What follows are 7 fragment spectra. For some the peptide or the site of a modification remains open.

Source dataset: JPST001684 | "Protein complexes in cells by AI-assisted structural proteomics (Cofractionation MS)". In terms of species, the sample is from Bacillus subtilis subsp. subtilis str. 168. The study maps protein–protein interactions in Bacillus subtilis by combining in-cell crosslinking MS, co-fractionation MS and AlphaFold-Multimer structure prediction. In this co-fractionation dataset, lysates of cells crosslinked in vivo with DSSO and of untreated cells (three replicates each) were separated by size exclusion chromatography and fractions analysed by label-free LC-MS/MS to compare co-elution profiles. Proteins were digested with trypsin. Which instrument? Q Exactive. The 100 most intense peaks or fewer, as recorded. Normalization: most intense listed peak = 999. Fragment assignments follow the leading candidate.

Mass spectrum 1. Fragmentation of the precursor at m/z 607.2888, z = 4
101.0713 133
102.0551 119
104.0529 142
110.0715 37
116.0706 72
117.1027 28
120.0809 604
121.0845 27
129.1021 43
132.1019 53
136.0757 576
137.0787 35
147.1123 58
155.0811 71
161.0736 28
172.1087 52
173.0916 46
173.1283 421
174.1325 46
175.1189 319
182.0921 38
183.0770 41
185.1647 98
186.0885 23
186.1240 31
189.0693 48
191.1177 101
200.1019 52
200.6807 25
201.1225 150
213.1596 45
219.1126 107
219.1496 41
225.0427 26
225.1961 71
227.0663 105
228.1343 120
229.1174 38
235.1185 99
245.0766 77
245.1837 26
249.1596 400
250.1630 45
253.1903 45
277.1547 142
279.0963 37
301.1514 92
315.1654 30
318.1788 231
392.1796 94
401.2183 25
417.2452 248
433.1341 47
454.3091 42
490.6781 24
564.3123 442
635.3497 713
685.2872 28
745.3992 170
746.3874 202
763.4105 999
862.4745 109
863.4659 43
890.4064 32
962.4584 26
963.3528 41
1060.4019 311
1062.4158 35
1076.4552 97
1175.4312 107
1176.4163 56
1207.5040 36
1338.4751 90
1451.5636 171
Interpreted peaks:
y1 +R: 175.12
y2 +E[Methyl]: 318.18
y3 +V: 417.25
y4 +F: 564.31
y5 +A: 635.35
y6 +Q: 763.41
y7 +V: 862.47
b2 +IY: 277.15
b3 +D: 392.18
b7: 890.41
b9 +EG: 1076.46
b10 +M: 1207.50
b12 +ED: 1451.56
y2-NH3: 301.15
y6-H2O: 745.40
y6-NH3: 746.39
a2: 249.16
int GM-CO: 161.07
int QA-CO: 172.11
int LV-CO: 185.16
int GM: 189.07
int AF-CO: 191.12
int QA: 200.10
int DL-CO: 201.12
int LV: 213.16
int AF: 219.11
int ED-H2O: 227.07
int VQ: 228.13
int DL: 229.12
int PH: 235.12
int ED: 245.08
int YD: 279.10
imm Q: 101.07
imm E: 102.06
imm M: 104.05
imm H: 110.07
imm F: 120.08
imm Y: 136.08
imm F 13C: 121.08
imm Y 13C: 137.08
a2 13C: 250.16
Putative IDs: {"IYDPHTYEGMEDLVQAFVE[Methyl]R": "probable, 90%"}
Formula: C109H160N26O35S; Calculated mass: 2425.1260 Da; Error: +0.0 ppm; Source protein: Phosphate acetyltransferase (pta, P39646); Protein's organism: Bacillus subtilis; Order taken from the database: I1-Y2, P4-Y7, E8-G9, E11-D12

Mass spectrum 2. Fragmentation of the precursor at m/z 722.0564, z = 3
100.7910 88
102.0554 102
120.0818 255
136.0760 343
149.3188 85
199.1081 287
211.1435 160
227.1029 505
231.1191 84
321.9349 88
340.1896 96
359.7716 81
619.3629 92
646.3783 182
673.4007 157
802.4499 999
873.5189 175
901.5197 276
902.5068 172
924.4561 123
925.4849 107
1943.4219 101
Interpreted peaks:
y6: 646.38
y8 +YD: 924.46
b5: 673.40
b6 +E: 802.45
b7 +V: 901.52
a7: 873.52
int PE-CO: 199.11
int PE: 227.10
int PEI: 340.19
imm E: 102.06
imm F: 120.08
imm Y: 136.08
Putative IDs: {"RLFE[Methyl]IEVPEIYDGTVELK": "unlikely, 20%", "R[Methyl]LFEIEVPEIYDGTVELK": "unlikely, 15%"}
Too few site-determining ions to place the modification firmly.

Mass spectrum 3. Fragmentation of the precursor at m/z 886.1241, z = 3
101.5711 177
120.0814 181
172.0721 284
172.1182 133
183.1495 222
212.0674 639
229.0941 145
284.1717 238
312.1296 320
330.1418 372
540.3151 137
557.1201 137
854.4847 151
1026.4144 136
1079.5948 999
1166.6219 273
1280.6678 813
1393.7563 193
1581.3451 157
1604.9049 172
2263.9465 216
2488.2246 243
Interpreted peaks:
y2 +HK: 284.17
y8: 854.48
y10 +PQ: 1079.59
y10++: 540.32
y11 +S: 1166.62
y12 +N: 1280.67
y13 +L: 1393.76
b2 +NG: 172.07
b3 +G: 229.09
b4 +T: 330.14
b3-NH3: 212.07
b4-H2O: 312.13
imm F: 120.08
Putative IDs: {"NGGTFGSLMSTPILNSPQVGILGMHK": "probable, 90%"}
Formula: C116H190N32O35S2; Calculated mass: 2655.3513 Da; Error: -0.3 ppm; Source protein: Dihydrolipoyllysine-residue succinyltransferase component of 2-oxoglutarate dehydrogenase complex (odhB, P16263); Protein's organism: Bacillus subtilis; Order taken from the database: N1-G2, F5-I13, P17-Q18, V19-M24, H25-K26

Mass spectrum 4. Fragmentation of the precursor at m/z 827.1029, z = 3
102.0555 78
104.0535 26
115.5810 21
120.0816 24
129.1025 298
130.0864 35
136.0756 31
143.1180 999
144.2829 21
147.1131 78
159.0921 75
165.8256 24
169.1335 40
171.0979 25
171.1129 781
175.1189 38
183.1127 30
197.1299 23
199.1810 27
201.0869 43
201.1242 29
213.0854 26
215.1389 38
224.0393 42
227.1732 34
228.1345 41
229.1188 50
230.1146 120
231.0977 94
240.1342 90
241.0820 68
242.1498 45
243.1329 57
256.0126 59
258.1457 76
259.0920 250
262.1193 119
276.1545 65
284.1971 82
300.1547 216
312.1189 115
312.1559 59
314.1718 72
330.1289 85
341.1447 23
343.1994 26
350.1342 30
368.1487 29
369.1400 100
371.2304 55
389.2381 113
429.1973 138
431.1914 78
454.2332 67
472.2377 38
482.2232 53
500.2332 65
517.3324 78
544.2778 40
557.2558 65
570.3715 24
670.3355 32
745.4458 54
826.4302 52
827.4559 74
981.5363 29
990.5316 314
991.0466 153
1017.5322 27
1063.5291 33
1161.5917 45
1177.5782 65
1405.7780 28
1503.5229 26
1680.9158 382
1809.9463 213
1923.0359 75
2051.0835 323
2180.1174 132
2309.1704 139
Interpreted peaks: none made
Putative IDs: no confident match

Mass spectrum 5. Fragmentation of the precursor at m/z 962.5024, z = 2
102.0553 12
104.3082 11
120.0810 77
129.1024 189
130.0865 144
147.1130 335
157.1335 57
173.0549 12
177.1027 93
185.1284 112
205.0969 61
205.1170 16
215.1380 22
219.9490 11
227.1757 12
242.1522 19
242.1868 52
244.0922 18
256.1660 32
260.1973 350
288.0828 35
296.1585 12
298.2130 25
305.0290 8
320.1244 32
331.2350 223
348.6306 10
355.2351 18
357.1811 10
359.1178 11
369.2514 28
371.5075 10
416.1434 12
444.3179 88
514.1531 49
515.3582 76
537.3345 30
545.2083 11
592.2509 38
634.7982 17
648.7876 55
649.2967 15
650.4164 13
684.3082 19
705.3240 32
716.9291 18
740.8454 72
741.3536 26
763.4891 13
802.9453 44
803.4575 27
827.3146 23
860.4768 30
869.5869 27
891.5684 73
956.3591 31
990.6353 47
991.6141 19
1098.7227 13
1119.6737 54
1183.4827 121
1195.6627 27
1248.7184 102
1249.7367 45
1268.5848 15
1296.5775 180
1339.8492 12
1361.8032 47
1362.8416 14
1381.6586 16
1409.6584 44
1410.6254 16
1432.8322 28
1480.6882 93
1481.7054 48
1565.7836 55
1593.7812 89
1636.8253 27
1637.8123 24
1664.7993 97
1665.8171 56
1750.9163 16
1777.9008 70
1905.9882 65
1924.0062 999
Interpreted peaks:
y1 +K: 147.11
y2 +L: 260.20
y3 +A: 331.24
y4 +L: 444.32
y5 +A: 515.36
y9: 869.59
y12 +E[Cation:Na]EV: 1248.72
y13 +L: 1361.80
y14 +A: 1432.83
y14++: 716.93
y16++ +GD: 802.95
y17++ +D: 860.48
b2 +GF: 205.10
b3 +D: 320.12
b8: 827.31
b9 +E: 956.36
b12 +VGA: 1183.48
b13 +I: 1296.58
b14 +I: 1409.66
b15 +A: 1480.69
b16 +L: 1593.78
b17 +A: 1664.80
b18 +L: 1777.90
y1-H2O: 129.10
y1-NH3: 130.09
y2-H2O: 242.19
b6-H2O: 545.21
a2: 177.10
a13: 1268.58
a14: 1381.66
a16: 1565.78
a17: 1636.83
p: 1924.01
int AL-CO: 157.13
int DG: 173.05
int AL: 185.13
int II: 227.18
int GAI: 242.15
int GDA: 244.09
int ALA: 256.17
int DGD: 288.08
int AII: 298.21
int GAII: 355.24
int DGDA: 359.12
int AIIA: 369.25
imm E: 102.06
imm F: 120.08
Putative IDs: {"GFDGDALEEVGAIIALALK with a sodium ion in place of a proton (+21.982 Da) (unlocalised)": "probable, 90%"}
Source protein: Serine hydroxymethyltransferase (glyA, P39148); Protein's organism: Bacillus subtilis

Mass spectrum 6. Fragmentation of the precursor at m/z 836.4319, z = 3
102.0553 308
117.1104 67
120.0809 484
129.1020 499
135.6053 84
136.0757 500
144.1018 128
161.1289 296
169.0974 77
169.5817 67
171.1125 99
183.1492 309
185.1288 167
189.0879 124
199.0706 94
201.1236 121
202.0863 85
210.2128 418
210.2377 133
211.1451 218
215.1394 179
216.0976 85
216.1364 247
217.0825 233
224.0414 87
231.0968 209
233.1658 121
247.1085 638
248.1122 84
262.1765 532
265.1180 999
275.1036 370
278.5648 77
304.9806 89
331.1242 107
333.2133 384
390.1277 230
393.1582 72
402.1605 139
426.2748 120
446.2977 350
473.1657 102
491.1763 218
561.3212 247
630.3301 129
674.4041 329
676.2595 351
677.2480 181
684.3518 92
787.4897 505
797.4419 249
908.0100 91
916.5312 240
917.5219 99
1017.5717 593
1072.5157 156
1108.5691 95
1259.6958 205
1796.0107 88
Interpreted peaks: none made
Putative IDs: not identified

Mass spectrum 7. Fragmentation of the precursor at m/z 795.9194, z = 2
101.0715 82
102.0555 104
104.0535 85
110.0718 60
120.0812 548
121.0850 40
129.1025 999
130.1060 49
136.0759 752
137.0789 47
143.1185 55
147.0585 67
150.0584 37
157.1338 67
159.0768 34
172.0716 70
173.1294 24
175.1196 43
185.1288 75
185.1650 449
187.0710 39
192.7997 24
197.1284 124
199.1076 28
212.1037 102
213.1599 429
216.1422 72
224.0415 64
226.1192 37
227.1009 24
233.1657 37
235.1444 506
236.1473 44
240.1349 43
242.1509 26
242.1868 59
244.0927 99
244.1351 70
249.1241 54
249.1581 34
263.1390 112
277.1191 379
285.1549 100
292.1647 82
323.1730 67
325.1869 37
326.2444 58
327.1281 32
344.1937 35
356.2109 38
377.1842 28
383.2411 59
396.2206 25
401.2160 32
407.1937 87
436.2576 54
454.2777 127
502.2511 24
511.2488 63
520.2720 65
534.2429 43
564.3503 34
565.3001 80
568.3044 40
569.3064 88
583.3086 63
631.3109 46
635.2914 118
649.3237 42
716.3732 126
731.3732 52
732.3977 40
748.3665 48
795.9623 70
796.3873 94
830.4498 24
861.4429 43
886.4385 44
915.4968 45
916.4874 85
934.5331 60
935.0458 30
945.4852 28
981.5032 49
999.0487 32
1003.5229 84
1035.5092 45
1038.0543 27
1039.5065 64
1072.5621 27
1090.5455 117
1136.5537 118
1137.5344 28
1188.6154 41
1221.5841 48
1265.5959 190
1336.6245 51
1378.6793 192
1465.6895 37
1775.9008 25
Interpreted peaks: none made
Putative IDs: not identified